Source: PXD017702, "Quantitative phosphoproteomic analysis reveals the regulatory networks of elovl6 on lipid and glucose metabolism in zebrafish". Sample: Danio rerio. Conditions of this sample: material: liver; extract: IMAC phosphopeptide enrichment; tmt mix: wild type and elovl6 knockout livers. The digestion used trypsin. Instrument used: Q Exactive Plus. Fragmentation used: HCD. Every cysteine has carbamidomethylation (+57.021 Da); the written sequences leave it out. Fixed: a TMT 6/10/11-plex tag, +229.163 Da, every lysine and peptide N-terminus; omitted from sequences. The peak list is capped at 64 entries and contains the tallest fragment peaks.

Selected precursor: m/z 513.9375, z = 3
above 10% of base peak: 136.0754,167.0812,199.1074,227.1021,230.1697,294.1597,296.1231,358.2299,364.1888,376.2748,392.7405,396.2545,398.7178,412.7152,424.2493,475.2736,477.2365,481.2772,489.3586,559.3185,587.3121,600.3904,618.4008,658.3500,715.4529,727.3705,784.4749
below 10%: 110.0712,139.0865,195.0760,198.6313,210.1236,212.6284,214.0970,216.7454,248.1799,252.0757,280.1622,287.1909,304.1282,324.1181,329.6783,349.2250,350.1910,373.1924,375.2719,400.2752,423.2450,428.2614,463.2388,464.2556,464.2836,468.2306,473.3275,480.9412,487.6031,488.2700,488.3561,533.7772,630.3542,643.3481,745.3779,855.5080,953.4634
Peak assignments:
* 424.25 = b2
* 376.27 = y1
* 489.36 = y2
* 136.08 = imm. Y
* 364.19 = b5-H3PO4^2+
* 481.28 = precursor-H3PO4^3+
* 618.40 = y3
* 727.37 = b5-H3PO4
* 477.24 = b7-H3PO4^2+
* 587.31 = b3
* 230.17 = cleaved tag
* 715.45 = y4
* 412.72 = b6-H3PO4^2+
* 294.16 = b3^2+
* 396.25 = a2
* 358.23 = y4^2+
* 600.39 = y3-H2O
* 392.74 = y5-H3PO4^2+
* 559.32 = a3
* 658.35 = b4
* 784.47 = y5-H3PO4
* 199.11 = internal-PE-CO
* 227.10 = internal-PE
* 428.26 = y6-H3PO4^2+
* 329.68 = b4^2+
* 287.19 = b1
* 349.23 = y4-H2O^2+
* 110.07 = imm. H
* 212.63 = b2^2+
* 630.35 = a4
* 953.46 = b7-H3PO4
* 855.51 = y6-H3PO4
* 533.78 = b8-H3PO4^2+
Plausible peptides: {"GHYAS[Phospho]PEIK": "99%"}
PTMs: phosphorylation on S5; Mass error: +0.4 ppm; Explained intensity: 80%; Bonds covered: 8 of 8; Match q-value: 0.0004; Source protein: Spectrin alpha chain, non-erythrocytic 1 (sptan1, A0A8M9PQF2); Precursor neutral mass: 1538.791 Da; Order taken from the database: none